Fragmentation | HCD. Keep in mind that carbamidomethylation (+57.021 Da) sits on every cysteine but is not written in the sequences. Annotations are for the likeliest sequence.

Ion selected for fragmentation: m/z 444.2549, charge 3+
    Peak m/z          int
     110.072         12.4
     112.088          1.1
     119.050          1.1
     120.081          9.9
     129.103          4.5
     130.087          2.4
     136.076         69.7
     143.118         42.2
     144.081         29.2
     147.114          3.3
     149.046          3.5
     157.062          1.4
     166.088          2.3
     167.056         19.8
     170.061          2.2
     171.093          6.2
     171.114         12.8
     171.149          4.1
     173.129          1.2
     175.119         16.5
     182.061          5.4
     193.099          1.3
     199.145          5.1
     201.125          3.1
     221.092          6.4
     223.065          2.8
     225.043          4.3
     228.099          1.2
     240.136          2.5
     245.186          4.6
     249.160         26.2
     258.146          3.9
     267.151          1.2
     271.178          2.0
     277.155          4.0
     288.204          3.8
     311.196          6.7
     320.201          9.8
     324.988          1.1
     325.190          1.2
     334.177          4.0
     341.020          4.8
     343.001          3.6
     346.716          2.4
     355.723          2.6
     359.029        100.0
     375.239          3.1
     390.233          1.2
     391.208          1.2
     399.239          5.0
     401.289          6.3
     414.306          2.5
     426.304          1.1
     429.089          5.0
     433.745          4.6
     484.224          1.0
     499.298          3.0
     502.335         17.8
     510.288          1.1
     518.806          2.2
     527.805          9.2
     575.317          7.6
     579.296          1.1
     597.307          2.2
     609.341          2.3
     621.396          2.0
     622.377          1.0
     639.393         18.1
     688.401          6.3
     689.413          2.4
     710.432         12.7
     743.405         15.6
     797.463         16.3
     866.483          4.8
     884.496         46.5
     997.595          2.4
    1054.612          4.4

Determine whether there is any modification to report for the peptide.
No reportable modification.

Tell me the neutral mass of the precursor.
Neutral mass = 3 × (m/z − 1.00728) = 1329.743 Da.

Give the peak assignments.
175.119 y1 | 288.204 y2 | 401.289 y3 | 502.335 y4 | 639.393 y5 | 320.201 y5 2+ | 710.432 y6 | 355.723 y6 2+ | 797.463 y7 | 399.239 y7 2+ | 884.496 y8 | 499.298 y9 2+ | 1054.612 y10 | 527.805 y10 2+ | 609.341 y11 2+ | 277.155 b2 | 334.177 b3 | 271.178 y2-NH3 | 311.196 y5-H2O 2+ | 346.716 y6-H2O 2+ | 390.233 y7-H2O 2+ | 866.483 y8-H2O | 433.745 y8-H2O 2+ | 518.806 y10-H2O 2+ | 249.160 a2 | 143.118 internal GI-CO | 171.114 internal GI | 173.129 internal IS-CO | 193.099 internal YG-CO | 201.125 internal IS | 221.092 internal YG | 240.136 internal GIS-H2O | 258.146 internal GIS | 110.072 Imm-H | 112.088 Imm-R-NH3 | 136.076 Imm-Y

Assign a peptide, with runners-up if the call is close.
IYGISSAHTLLR (prob. 99%)

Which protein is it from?
Alpha-aminoadipic semialdehyde synthase, mitochondrial (AASS, Q9UDR5), residues 711 to 722.

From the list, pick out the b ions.
b2 and b3.